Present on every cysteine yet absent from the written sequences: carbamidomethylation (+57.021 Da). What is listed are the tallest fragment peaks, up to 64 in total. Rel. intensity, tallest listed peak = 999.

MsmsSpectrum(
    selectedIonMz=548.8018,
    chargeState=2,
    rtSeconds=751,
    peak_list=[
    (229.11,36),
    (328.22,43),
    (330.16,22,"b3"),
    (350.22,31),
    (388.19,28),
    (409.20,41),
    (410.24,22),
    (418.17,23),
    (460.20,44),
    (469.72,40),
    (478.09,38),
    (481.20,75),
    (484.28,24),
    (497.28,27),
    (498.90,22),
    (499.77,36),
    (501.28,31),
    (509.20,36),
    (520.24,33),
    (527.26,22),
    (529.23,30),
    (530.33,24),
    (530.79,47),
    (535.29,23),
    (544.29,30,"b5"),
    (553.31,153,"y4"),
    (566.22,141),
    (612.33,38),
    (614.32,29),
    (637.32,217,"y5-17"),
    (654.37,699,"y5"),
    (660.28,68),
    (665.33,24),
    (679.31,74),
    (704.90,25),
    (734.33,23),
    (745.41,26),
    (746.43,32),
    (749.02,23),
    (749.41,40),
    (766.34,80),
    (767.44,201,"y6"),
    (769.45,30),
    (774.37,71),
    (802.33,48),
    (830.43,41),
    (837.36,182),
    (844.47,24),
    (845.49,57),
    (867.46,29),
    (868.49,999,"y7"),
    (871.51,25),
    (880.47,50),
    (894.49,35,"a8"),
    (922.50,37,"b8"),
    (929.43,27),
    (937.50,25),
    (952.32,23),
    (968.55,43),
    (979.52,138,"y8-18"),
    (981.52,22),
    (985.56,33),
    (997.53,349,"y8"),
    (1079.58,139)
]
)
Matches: {"VETLTQLHR": "firm, 99%"}
Modifications: none
Monoisotopic mass: 1095.6037 Da
Precursor mass error: -13.3 ppm
Cleavages seen: 6 of 8
Precursor neutral mass: 1095.589 Da
Order not fixed by the main ion series: Q6-H8

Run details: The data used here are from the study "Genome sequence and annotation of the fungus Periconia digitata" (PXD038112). Material from Periconia digitata was analysed. Experimental condition: strain: Y3 (CNCM I-4278); material: mycelium. The sample was digested using trypsin. The instrument was timsTOF Pro.